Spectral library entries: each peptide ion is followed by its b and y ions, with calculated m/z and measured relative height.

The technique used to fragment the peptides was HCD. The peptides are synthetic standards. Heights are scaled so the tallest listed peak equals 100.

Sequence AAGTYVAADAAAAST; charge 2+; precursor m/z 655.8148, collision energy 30
(1033.495, 16)[b12]  (962.458, 40)[b11]  (891.421, 41)[b10]  (847.416, 4)[y10]  (820.384, 26)[b9]  (705.357, 14)[b8]
(634.320, 17)[b7]  (563.282, 29)[b6]  (464.214, 17)[b5]  (349.172, 5)[y4]  (301.151, 42)[b4]  (207.098, 100)[y2]
(200.103, 16)[b3]  (143.081, 39)[b2]  (120.066, 60)[y1]

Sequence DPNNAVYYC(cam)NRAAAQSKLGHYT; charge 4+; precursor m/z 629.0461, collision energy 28
(1001.484, 23)[y17^2+]  (951.949, 71)[y16^2+]  (870.418, 51)[y15^2+]  (805.420, 17)[y7]  (788.886, 27)[y14^2+]  (767.699, 26)[y20^3+]
(744.352, 12)[b20^3+]  (729.685, 11)[y19^3+]  (708.871, 15)[y13^2+]  (691.671, 34)[y18^3+]  (667.992, 63)[y17^3+]  (634.969, 100)[y16^3+]
(611.278, 28)[b6]  (590.293, 15)[y5]  (580.614, 22)[y15^3+]  (526.260, 13)[y14^3+]  (512.210, 26)[b5]  (502.762, 7)[y9^2+]
(441.173, 28)[b4]  (327.130, 21)[b3]  (283.129, 25)[y2]  (213.087, 26)[b2]  (120.066, 37)[y1]

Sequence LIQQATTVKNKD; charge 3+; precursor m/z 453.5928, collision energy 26
(1004.537, 6)[y9]  (876.479, 19)[y8]  (805.441, 11)[y7]  (704.394, 11)[y6]  (623.344, 43)[y11^2+]  (603.346, 8)[y5]
(566.801, 100)[y10^2+]  (554.330, 4)[b5]  (504.278, 15)[y4]  (502.772, 21)[y9^2+]  (438.743, 13)[y8^2+]  (403.224, 8)[y7^2+]
(376.183, 8)[y3]  (355.234, 4)[b3]  (352.701, 4)[y6^2+]  (262.140, 6)[y2]  (227.175, 28)[b2]  (134.045, 4)[y1]

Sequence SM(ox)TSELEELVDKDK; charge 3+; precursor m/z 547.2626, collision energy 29
(1304.658, 1)[y11]  (1217.626, 4)[y10]  (1088.583, 10)[y9]  (975.499, 20)[y8]  (846.457, 28)[y7]  (794.324, 5)[b7]
(776.874, 4)[y13^2+]  (717.414, 31)[y6]  (703.357, 100)[y12^2+]  (665.281, 6)[b6]  (652.833, 31)[y11^2+]  (609.317, 11)[y10^2+]
(604.330, 51)[y5]  (552.197, 8)[b5]  (544.795, 14)[y9^2+]  (505.262, 34)[y4]  (488.253, 4)[y8^2+]  (423.732, 6)[y7^2+]
(390.235, 18)[y3]  (359.211, 10)[y6^2+]  (336.122, 7)[b3]  (302.669, 7)[y5^2+]  (262.140, 10)[y2]  (235.075, 38)[b2]
(195.621, 3)[y3^2+]  (147.113, 15)[y1]